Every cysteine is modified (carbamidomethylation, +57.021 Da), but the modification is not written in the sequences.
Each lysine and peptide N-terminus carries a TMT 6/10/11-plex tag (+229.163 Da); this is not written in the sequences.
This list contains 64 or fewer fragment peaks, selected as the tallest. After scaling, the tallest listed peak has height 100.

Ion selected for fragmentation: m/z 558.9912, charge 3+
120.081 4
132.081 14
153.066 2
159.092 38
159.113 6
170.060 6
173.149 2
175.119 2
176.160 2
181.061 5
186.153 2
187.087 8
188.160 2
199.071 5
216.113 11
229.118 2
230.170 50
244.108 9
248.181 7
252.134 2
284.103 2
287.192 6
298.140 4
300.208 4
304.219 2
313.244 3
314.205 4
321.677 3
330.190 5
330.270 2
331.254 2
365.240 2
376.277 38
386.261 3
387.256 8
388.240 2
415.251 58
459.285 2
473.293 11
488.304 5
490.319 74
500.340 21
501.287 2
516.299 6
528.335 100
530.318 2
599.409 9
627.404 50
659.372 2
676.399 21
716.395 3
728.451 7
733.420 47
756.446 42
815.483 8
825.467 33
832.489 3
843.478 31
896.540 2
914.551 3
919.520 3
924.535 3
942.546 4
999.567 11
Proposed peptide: GQLVESVGWNK
Estimated confidence: confident
Modified residues: only the fixed ones | Theoretical neutral mass: 1673.9507 Da | Error: +0.7 ppm | Backbone bonds with an ion: 10 of 10 | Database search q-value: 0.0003 | Source protein: Vacuolar protein sorting-associated protein 18 homolog (Vps18, F7F0E9) | Protein positions: 139-149 | Species: Rattus norvegicus
Peak annotations:
ion	m/z
b3	528.335
y2	490.319
b2	415.251
whole tag	230.170
b4	627.404
y4	733.420
b5	756.446
y1	376.277
imm W	159.092
b6-H2O	825.467
b6	843.478
a3	500.340
y3	676.399
internal GW-CO	216.113
b8	999.567
y2-NH3	473.293
a4	599.409
internal GW	244.108
a2	387.256
a6	815.483
a5	728.451
b1	287.192
y3-NH3²⁺	330.190
b7	942.546
a7	914.551
y6	919.520
b7-H2O	924.535
y5	832.489
y4-NH3	716.395
y3-NH3	659.372
internal VE	229.118

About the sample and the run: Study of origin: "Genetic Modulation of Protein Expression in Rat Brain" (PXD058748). Sample from Rattus norvegicus. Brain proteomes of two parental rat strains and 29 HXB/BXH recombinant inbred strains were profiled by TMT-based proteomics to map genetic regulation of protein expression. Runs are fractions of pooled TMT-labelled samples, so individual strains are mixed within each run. Proteolysis was carried out with trypsin. Run on Orbitrap Fusion, fragmented with HCD.